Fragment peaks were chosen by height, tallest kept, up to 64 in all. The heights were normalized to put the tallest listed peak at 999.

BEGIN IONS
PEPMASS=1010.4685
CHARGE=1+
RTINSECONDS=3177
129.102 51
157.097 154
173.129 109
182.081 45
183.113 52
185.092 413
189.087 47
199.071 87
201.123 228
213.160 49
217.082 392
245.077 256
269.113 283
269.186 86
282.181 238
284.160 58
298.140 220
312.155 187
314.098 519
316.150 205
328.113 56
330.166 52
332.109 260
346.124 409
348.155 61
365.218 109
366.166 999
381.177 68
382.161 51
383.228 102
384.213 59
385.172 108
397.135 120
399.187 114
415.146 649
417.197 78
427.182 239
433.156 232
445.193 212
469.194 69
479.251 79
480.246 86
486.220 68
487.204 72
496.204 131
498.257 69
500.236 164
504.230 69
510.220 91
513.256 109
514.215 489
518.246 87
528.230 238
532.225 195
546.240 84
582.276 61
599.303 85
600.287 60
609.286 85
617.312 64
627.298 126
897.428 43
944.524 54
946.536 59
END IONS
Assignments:
  173.13 a2
  182.08 y1
  201.12 b2
  269.11 y2
  312.16 ESI-H2O internal
  314.10 DES-H2O internal
  316.15 b3
  328.11 TDE-H2O internal
  330.17 ESI internal
  332.11 DES internal
  346.12 TDE internal
  348.16 y3-H2O
  366.17 y3
  417.20 a4
  427.18 b4-H2O
  433.16 TDES internal
  445.19 b4
  479.25 y4
  504.23 a5
  514.22 b5-H2O
  532.23 b5
  627.30 b6-H2O
Top hit: VTDESIPSY, 0.99
Chemical formula: C44H67N9O18; Matched intensity: 49%; Bonds covered: 7 of 8; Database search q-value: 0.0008; Species: Homo sapiens; Stretches of unproven order: V1-T2

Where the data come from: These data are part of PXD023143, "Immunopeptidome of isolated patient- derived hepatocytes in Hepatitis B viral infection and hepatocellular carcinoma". Species sampled: Homo sapiens. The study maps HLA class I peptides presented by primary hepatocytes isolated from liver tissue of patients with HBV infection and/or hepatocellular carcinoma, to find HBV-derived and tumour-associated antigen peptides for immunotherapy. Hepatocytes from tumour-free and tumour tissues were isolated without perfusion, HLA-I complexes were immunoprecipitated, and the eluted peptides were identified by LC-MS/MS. Experimental condition: extract: HLA-I bound peptides (immunoprecipitation). A protease was not used on the sample before the peptides were measured. The measurements used Orbitrap Fusion Lumos as the mass spectrometer and HCD for fragmentation.